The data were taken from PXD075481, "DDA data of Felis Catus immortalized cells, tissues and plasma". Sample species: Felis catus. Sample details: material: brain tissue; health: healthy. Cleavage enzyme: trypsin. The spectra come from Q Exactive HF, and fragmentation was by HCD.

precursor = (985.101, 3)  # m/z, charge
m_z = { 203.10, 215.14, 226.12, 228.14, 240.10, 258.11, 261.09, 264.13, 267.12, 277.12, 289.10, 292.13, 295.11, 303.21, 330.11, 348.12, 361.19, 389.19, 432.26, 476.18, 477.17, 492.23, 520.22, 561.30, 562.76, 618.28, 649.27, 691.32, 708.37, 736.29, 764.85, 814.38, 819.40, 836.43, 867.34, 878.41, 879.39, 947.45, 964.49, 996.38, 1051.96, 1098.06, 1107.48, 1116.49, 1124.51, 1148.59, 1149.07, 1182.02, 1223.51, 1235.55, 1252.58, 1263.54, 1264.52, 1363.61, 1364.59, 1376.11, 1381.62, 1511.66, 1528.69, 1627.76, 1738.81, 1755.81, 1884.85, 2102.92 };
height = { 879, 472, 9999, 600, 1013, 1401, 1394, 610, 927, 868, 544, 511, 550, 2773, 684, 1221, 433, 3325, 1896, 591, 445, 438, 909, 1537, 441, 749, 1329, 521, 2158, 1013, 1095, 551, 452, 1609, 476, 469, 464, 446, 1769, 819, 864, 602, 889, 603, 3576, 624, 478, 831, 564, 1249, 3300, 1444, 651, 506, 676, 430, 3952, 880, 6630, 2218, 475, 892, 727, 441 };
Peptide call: TTPQYMESMEQVFEQC[Carbamidomethyl]QQFEEKR
Confidence in the match: firm, 99%
Modifications: carbamidomethylation on C16
Calculated mass: 2952.2728 Da
Bonds covered: 18 of 22
Order not fixed by the main ion series: P3-Q4, S8-M9, K22-R23
Fragment assignments: 203.10 = b2 | 226.12 = int PQ | 228.14 = int QV | 240.10 = int EQ-H2O | 258.11 = int EQ | 261.09 = int ME | 264.13 = int QY-CO | 267.12 = int YM-CO | 277.12 = int FE | 289.10 = int QC[Carbamidomethyl] | 292.13 = int QY | 295.11 = int YM | 303.21 = y2 | 330.11 = int MES-H2O | 348.12 = int MES | 432.26 = y3 | 476.18 = int SMEQ | 477.17 = int ESME | 520.22 = int PQYM | 561.30 = y4 | 618.28 = y9-NH3 2+ | 649.27 = int PQYME | 691.32 = y10 2+ | 708.37 = y5 | 764.85 = y11 2+ | 814.38 = y12 2+ | 819.40 = y6-NH3 | 836.43 = y6 | 878.41 = y13 2+ | 947.45 = y7-NH3 | 964.49 = y7 | 1051.96 = y16 2+ | 1116.49 = y17 2+ | 1124.51 = y8 | 1182.02 = y18 2+ | 1235.55 = y9-NH3 | 1252.58 = y9 | 1263.54 = y19 2+ | 1363.61 = y10-H2O | 1364.59 = y10-NH3 | 1376.11 = y21 2+ | 1381.62 = y10 | 1511.66 = y11-NH3 | 1528.69 = y11 | 1627.76 = y12 | 1755.81 = y13 | 1884.85 = y14 | 2102.92 = y16